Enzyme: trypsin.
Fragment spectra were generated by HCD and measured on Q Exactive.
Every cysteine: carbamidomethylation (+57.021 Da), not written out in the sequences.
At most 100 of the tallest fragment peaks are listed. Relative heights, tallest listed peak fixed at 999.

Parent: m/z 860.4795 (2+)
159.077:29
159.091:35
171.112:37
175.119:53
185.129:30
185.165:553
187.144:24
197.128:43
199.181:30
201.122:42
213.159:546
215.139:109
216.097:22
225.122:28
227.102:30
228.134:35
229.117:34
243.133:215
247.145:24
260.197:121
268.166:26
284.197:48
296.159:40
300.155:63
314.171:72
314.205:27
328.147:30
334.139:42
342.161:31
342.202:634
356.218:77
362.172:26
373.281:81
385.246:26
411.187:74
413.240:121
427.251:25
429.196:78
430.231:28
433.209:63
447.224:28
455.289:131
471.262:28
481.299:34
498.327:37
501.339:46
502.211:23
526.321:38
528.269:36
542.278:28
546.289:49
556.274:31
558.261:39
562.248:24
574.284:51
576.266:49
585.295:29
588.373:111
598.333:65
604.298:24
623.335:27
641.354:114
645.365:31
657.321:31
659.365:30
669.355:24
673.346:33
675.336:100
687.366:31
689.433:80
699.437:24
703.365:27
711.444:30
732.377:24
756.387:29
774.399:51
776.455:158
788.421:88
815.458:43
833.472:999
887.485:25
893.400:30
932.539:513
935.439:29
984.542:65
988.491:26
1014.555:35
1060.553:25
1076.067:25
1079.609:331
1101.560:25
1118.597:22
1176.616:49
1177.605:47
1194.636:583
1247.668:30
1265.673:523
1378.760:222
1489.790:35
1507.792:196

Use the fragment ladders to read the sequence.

Precursor m/z = 860.4795, charge = 2+, neutral mass = 1718.944 Da.

Take water plus a proton (19.018) as the start and read the y series from the C-terminus:
y2 260.197: +241.179 = a gap, perhaps K + L/I
y3 373.281: +113.084 = L/I
y4 501.339: +128.058 = Q
y5 588.373: +87.034 = S
y7 776.455: +188.082 = a gap, perhaps S + T
y8 833.472: +57.017 = G
y9 932.539: +99.067 = V
y10 1079.609: +147.070 = F
y11 1194.636: +115.027 = D
y12 1265.673: +71.037 = A
y13 1378.760: +113.087 = L/I
y14 1507.792: +129.032 = E
Delta (MH+ - last y): 212.16 = a gap, perhaps L/I + V

b series, reading in from the N-terminus, initial value a proton (1.007):
b2 213.159: +212.152 = a gap, perhaps L/I + V
b3 342.202: +129.043 = E
b4 455.289: +113.087 = L/I
b5 526.321: +71.032 = A
b6 641.354: +115.033 = D
b7 788.421: +147.067 = F
b8 887.485: +99.064 = V

These singly charged ions give only part of the sequence: (212.152 Da)ELADFVG(188.082 Da)SQL(241.179 Da). Leu and Ile weigh the same, so both are written L.

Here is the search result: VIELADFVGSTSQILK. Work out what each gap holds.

Gap 212.152 -> VI (212.152)
Gap 188.082 -> ST (188.080)
Gap 241.179 -> LK (241.179)
The whole peptide comes to 1718.945 Da, against 1718.944 measured.

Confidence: very strong, 99%
Assigned peaks: y2 (260.197) | y3 (373.281) | y4 (501.339) | y5 (588.373) | y7 (776.455) | y8 (833.472) | y9 (932.539) | y10 (1079.609) | y11 (1194.636) | y12 (1265.673) | y13 (1378.760) | y14 (1507.792) | b2 (213.159) | b3 (342.202) | b4 (455.289) | b5 (526.321) | b6 (641.354) | b7 (788.421) | b8 (887.485) | y8-H2O (815.458) | y11-H2O (1176.616) | y11-NH3 (1177.605) | y12-H2O (1247.668) | y14-H2O (1489.790) | b6-H2O (623.335) | a2 (185.165) | a3 (314.205) | a5 (498.327) | int(LA) (185.129) | int(IE-CO) (215.139) | int(SQ) (216.097) | int(IE-H2O) (225.122) | int(IE) (243.133) | int(FV) (247.145) | int(ELA-H2O) (296.159) | int(LAD) (300.155) | int(ELA) (314.171) | int(ADF) (334.139) | int(IEL) (356.218) | int(DFV) (362.172) | int(ELAD) (429.196) | int(TSQI) (430.231) | int(ADFV) (433.209) | int(LADF) (447.224)